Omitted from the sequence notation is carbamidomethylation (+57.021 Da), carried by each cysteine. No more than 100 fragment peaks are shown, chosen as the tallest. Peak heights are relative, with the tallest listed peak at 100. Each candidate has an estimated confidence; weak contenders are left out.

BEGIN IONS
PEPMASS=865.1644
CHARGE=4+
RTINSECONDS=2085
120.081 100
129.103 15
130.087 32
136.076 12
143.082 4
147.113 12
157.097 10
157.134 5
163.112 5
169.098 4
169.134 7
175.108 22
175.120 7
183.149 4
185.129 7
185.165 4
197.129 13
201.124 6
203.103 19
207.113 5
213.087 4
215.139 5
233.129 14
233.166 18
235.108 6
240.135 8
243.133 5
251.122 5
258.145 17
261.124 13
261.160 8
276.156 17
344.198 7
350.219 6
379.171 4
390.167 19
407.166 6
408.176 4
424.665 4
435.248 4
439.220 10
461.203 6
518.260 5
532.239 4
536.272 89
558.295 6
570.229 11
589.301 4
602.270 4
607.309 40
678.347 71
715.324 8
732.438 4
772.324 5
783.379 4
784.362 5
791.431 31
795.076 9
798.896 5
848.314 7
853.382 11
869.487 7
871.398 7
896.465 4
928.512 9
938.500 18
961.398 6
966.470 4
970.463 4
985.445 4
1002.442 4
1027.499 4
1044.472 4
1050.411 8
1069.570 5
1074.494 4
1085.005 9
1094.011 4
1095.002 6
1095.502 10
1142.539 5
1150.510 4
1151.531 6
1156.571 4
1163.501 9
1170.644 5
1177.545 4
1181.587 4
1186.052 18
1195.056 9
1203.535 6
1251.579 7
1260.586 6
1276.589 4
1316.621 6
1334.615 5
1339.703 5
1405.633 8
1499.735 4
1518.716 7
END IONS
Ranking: {"TTPDGHYYDILELPYHGDTLSMFIAAPYEK": "99%"}
PTMs: none; Elemental formula: C160H229N35O49S; Mass error: +1.8 ppm; Intensity explained: 75%; Bonds covered: 19 of 29; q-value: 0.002; Source protein: Plasminogen activator inhibitor 1 (SERPINE1, P05121); Residues: 237-266; Measured neutral mass: 3456.628 Da; Specificity: one end was not made by the enzyme
Identified fragments: 120.081 Imm-F, 129.103 y1-18, 130.087 y1-17, 136.076 Imm-Y, 143.082 AA internal, 147.113 y1, 157.134 IA-28 internal, 169.098 AP internal, 175.108 a2, 185.129 IA internal, 197.129 TL-18 internal, 201.124 LS internal, 203.103 b2, 213.087 PD internal, 215.139 TL internal, 233.129 PY-28 internal, 233.166 FI-28 internal, 240.135 AAP internal, 243.133 LE internal, 258.145 y2-18, 261.124 PY internal, 261.160 FI internal, 276.156 y2, 390.167 PYE internal, 407.166 PDGH internal, 439.220 y3, 461.203 APYE internal, 518.260 y4-18, 536.272 y4, 570.229 PDGHY internal, 589.301 y5-18, 607.309 y5, 678.347 y6, 772.324 b7, 791.431 y7, 938.500 y8, 970.463 y17^2+, 1044.472 b18^2+, 1050.411 b9, 1095.002 b19^2+, 1095.502 b19^2+ 13C, 1142.539 b20-18^2+, 1151.531 b20^2+, 1156.571 y10, 1163.501 b10, 1186.052 b21-18^2+, 1195.056 b21^2+, 1251.579 b22-18^2+, 1260.586 b22^2+, 1276.589 b11, 1405.633 b12, 1518.716 b13

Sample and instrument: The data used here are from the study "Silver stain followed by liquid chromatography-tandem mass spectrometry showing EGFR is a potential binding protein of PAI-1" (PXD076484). The analysed material came from Homo sapiens. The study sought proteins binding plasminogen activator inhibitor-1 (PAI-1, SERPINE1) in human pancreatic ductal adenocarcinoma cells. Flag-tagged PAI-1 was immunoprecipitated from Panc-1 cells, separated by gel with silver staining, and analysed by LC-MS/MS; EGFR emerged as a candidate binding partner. The sample: strain: Panc-1; material: pancreatic ductal adenocarcinoma cells; treatment: pull-down with bait Flag-PAI-1; extract: anti-Flag immunoprecipitate. Proteins were cut into peptides with trypsin. Instrument and fragmentation method: Q Exactive Plus, HCD.